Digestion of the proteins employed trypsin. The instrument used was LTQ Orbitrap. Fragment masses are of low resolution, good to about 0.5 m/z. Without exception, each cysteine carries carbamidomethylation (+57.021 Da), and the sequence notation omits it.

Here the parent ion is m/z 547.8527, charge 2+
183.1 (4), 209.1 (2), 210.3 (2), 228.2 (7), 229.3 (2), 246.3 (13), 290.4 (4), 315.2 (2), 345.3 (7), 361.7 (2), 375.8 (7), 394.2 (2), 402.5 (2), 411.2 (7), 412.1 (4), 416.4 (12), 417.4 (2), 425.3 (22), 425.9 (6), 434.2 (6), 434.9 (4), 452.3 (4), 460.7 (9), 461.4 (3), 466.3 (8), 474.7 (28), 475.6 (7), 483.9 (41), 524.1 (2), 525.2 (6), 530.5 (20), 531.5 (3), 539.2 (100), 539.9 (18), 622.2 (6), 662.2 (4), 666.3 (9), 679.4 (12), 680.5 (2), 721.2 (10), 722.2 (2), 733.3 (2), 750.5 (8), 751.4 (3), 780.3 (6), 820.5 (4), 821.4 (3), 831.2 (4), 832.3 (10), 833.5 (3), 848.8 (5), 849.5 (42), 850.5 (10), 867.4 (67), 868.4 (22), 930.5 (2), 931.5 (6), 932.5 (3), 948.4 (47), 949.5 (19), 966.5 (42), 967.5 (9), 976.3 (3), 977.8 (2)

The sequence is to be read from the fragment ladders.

With m/z 547.8527 and charge 2+, the precursor has a neutral mass of 1093.691 Da.

Stepping through the y ions from the C-terminus, beginning from water plus a proton (19.018):
y2 246.3: +227.3 = a gap that may be A + R, or K/Q + V, or L/I + N (this step gives no order)
y3 345.3: +99.0 = V
y4 416.4: +71.1 = A
y6 666.3: +249.9 = a gap that may be H + L/I, or S + Y (this step gives no order)
y8 867.4: +201.1 = a gap that may be N + S (this step gives no order)
y9 966.5: +99.1 = V
Mass difference, last y ion to MH+: 128.2 = K/Q

The b ladder begins at 1.007 (a proton) and is read from the N-terminus:
b ion 315.2: +314.2 = a gap that may be K/Q + W (this step gives no order)
b ion 679.4: +364.2 = a gap of unknown composition
b ion 750.5: +71.1 = A
b ion 849.5: +99.0 = V
b ion 948.4: +98.9 = V
MH+ less water exceeds the last b ion by 128.3, corresponding to K/Q

Across the two ladders, b 315.2 to the complement of y 867.4: 86.9 = S
Across the two ladders, b 315.2 to the complement of y 666.3: 114.2 = N

So far the sequence reads (K/Q)VSN<gap 249.9>AVV(K/Q), with masses in place of the unread parts.

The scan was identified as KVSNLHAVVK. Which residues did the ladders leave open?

The gap of 249.9 is LH, calculated 250.143.
The peptide's calculated mass is 1093.661 Da.

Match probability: 0.99
Fragment matches: y2 +VK at 246.3, y3 +V at 345.3, y4 +A at 416.4, y6 +LH at 666.3, y8 +SN at 867.4, y8²⁺ at 434.2, y9 +V at 966.5, y9²⁺ at 483.9, b3 +KVS at 315.2, b6 +NLH at 679.4, b7 +A at 750.5, b8 +V at 849.5, b9 +V at 948.4, b2-H2O at 210.3, b4-H2O at 411.2, b5-NH3 at 525.2, b7-NH3 at 733.3, b8-NH3 at 832.3, b9-H2O at 930.5, b9-NH3 at 931.5, b8²⁺ or y8-H2O²⁺ at 425.3, b9²⁺ or y9-H2O²⁺ at 474.7, parent-H2O²⁺ at 539.2, y4+i at 417.4, b6+i at 680.5, b7+i at 751.4, b8-NH3+i at 833.5, b8+i at 850.5, y8+i at 868.4, b9-NH3+i at 932.5, b9+i at 949.5, y9+i at 967.5